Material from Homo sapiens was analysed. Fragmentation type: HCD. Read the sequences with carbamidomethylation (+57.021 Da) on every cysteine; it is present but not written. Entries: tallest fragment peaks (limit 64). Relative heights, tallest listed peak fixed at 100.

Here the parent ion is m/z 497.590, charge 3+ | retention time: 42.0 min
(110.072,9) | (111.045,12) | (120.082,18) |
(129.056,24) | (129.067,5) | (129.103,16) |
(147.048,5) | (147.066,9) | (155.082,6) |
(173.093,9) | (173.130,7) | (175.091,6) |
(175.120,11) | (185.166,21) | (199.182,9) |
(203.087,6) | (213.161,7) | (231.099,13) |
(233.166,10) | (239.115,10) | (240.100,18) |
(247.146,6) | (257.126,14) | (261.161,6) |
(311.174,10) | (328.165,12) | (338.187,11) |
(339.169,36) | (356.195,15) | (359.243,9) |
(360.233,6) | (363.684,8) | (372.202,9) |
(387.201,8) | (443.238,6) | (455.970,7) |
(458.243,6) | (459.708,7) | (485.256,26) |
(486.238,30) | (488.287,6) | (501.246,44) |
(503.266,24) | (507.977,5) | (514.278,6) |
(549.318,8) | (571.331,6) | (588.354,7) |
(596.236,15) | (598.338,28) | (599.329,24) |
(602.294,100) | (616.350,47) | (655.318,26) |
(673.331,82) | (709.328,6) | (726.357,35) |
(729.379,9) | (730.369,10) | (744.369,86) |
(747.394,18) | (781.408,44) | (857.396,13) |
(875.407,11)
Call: QQVFIMAATNRPD
Estimated confidence: confident
PTMs: none | Cleavages seen: 10 of 12 | From protein: Nuclear valosin-containing protein-like (NVL, O15381) | Taxon: Homo sapiens
Peak labels: 120.082 is immonium F | 155.082 is int AT-H2O | 173.093 is int AT | 175.091 is int MA-CO | 203.087 is int MA | 231.099 is y2 | 233.166 is int FI-CO | 239.115 is b2-H2O | 240.100 is b2-NH3 | 247.146 is int VF | 257.126 is b2 | 261.161 is int FI | 328.165 is y6-H2O^2 | 338.187 is b3-H2O | 339.169 is b3-NH3 | 356.195 is b3 | 360.233 is int VFI | 363.684 is y7-H2O^2 | 372.202 is int TNR | 387.201 is y3 | 443.238 is int ATNR | 485.256 is b4-H2O | 486.238 is b4-NH3 | 488.287 is int QVFI | 501.246 is y4 | 503.266 is b4 | 588.354 is a5 | 598.338 is b5-H2O | 599.329 is b5-NH3 | 602.294 is y5 | 616.350 is b5 | 655.318 is y6-H2O | 673.331 is y6 | 726.357 is y7-H2O | 729.379 is b6-H2O | 730.369 is b6-NH3 | 744.369 is y7 | 747.394 is b6 | 857.396 is y8-H2O | 875.407 is y8